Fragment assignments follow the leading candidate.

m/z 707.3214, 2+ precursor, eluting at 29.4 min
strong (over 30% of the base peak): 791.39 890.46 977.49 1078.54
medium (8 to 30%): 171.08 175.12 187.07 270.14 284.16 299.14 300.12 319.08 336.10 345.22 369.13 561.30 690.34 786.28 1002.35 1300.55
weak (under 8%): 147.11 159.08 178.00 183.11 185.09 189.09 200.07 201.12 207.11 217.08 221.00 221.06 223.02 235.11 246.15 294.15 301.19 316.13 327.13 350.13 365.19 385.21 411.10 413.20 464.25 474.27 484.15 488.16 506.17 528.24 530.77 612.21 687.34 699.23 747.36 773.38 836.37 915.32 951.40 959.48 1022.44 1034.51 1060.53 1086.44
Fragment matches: y1 +R 175.12, y2 +A 246.15, y3 +V 345.22, y4 +E 474.27, y5 +S 561.30, y6 +E 690.34, y7 +T 791.39, y8 +V 890.46, y9 +S 977.49, y10 +T 1078.54, y11 +C(cys) 1300.55, b2 +LC(cys) 336.10, y7-18 773.38, y9-18 959.48, y10-18 1060.53, y10-18(2+) 530.77, b4-18 506.17, int. TS-18 171.08, int. VT-18 183.11, int. TS 189.09, int. VT 201.12, int. ES 217.08, int. C(cys)TS 411.10
Proposed sequence: LC(cys)TSVTESEVAR
How sure: very likely
Formula: C55H96N16O23S2
Monoisotopic mass: 1412.6276 Da
Explained intensity: 62%
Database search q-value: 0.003
Protein match: Mitochondrial-processing peptidase subunit beta (PMPCB, O75439)
Protein positions: 388-399
Observed mass: 1412.628 Da
Stretches of unproven order: none

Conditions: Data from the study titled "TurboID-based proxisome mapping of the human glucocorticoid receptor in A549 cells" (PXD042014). The sample under study is from Homo sapiens. Conditions of this sample: strain: A549; material: cells; extract: streptavidin pull-down of biotinylated proteins. Proteins were proteolysed with trypsin. Instrument: Q Exactive HF (fragmentation by HCD).